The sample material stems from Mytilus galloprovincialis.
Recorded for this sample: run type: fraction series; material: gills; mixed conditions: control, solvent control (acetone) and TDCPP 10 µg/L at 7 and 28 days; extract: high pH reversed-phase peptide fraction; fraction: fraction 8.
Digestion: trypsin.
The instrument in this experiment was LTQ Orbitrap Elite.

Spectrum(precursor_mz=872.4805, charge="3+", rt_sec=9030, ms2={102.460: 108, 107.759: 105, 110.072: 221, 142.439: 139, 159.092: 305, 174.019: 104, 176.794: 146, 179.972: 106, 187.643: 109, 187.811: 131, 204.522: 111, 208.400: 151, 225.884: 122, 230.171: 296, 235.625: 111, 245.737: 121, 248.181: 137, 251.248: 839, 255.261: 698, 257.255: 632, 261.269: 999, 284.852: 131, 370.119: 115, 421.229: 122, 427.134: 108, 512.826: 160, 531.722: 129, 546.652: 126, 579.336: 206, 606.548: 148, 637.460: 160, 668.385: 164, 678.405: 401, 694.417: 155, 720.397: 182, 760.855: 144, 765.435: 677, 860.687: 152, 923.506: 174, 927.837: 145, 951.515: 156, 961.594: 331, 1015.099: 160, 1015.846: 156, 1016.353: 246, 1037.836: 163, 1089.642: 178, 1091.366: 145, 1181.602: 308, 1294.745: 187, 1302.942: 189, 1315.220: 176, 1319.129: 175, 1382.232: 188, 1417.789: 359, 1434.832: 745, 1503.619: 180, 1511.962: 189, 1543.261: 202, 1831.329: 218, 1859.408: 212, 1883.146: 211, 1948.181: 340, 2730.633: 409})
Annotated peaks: y7 at 961.594, y8 +Q at 1089.642, y11 +PTF at 1434.832, b3 +[TMT6plex]-FTT at 579.336, b4 +V at 678.405, b5 +S at 765.435, b6 +W at 951.515, b8 +TE at 1181.602, y11-NH3 at 1417.789, Imm-W at 159.092, intact tag at 230.171
Suggested sequence: [TMT6plex]-FTTVSWTEPTFQGASTIK[TMT6plex]R
Estimated confidence: 90%
Modified residues: a TMT 6/10/11-plex tag on the N-terminus and a TMT 6/10/11-plex tag on K18; Precursor mass error: +1.4 ppm; Share of listed intensity explained: 26%; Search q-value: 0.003; Species: Mytilus galloprovincialis; Neutral mass: 2614.420 Da; Stretches of unproven order: F1-T3, T7-E8, P9-F11, G13-R19